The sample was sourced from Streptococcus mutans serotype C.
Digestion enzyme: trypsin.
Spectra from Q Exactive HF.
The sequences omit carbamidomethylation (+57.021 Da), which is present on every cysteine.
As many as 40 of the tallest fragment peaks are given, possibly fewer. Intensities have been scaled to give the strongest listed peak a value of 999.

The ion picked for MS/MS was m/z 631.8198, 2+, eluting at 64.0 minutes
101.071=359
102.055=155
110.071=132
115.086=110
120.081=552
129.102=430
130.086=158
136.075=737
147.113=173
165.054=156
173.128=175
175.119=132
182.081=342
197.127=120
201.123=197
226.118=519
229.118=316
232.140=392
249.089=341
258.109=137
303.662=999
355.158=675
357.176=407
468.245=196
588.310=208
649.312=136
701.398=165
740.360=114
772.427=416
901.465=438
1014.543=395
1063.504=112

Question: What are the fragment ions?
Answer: {"y1 +R": 175.119, "y2 +G": 232.140, "y5 +IQD": 588.310, "y6 +L": 701.398, "y7 +A": 772.427, "y8 +E": 901.465, "y9 +L": 1014.543, "b2 +M[+15.9949]T": 249.089, "IQD internal": 357.176, "imm. Q": 101.071, "imm. E": 102.055}

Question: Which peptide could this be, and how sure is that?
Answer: M[+15.9949]TLEALIQDGR
P(correct): 90%